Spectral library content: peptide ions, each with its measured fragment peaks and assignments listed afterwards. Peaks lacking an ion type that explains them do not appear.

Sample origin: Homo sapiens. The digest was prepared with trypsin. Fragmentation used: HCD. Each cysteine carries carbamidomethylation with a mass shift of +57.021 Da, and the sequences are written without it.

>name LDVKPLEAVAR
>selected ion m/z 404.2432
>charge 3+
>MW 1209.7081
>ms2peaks
(102.06, 8%) = imm(E)
(112.09, 2%) = imm(R-NH3)
(143.12, 6%) = internal-AV-CO
(158.09, 6%) = y(1)-NH3
(171.11, 2%) = internal-AV
(175.12, 29%) = y(1)
(183.15, 11%) = internal-PL-CO
(201.12, 20%) = a(2)
(211.14, 10%) = internal-PL
(228.17, 6%) = internal-VK
(229.12, 8%) = b(2)
(246.15, 14%) = y(2)
(340.19, 3%) = internal-PLE
(345.22, 15%) = y(3)
(378.22, 17%) = y(7)++
(411.22, 2%) = internal-PLEA
(416.26, 29%) = y(4)
(442.27, 14%) = y(8)++
(527.29, 2%) = y(5)-H2O
(545.30, 16%) = y(5)
(549.32, 2%) = y(10)++
(549.82, 2%) = y(10)++ isotope
(658.38, 7%) = y(6)
(666.41, 2%) = b(6)
(737.42, 2%) = y(7)-H2O
(755.44, 100%) = y(7)
//
P(correct): 99%